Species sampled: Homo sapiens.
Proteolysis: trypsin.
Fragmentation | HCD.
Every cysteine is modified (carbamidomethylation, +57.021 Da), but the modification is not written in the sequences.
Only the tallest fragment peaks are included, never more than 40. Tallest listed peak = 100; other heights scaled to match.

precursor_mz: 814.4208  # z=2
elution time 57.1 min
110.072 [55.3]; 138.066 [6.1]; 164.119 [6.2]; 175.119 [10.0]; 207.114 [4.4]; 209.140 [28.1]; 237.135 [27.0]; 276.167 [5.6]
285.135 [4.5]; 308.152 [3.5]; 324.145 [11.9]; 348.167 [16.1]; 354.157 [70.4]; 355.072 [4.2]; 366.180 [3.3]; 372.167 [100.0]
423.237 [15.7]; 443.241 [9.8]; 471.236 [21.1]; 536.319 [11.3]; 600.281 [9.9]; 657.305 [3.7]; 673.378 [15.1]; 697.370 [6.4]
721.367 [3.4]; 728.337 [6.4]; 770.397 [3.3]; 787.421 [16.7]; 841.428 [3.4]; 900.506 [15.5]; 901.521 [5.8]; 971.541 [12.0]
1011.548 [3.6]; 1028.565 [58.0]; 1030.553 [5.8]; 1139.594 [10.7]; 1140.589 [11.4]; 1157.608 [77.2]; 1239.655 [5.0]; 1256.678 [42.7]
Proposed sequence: SFHVEGALNHIFTR, 0.99
PTMs: none | Elemental formula: C74H110N22O20 | Precursor mass error: +0.2 ppm | Share of listed intensity explained: 93% | Residues the ladder does not order: S1-F2
Ion assignments: 110.072 imm H, 175.119 y1, 207.114 a2, 209.140 int HV-CO, 237.135 int HV, 276.167 y2, 285.135 int FH, 348.167 int HVE-H2O, 354.157 b3-H2O, 366.180 int HVE, 372.167 b3, 423.237 y3, 443.241 a4, 471.236 b4, 536.319 y4, 600.281 b5, 657.305 b6, 673.378 y5, 697.370 y12²⁺, 728.337 b7, 770.397 y6-NH3, 787.421 y6, 841.428 b8, 900.506 y7, 971.541 y8, 1028.565 y9, 1139.594 y10-H2O, 1140.589 y10-NH3, 1157.608 y10, 1239.655 y11-NH3, 1256.678 y11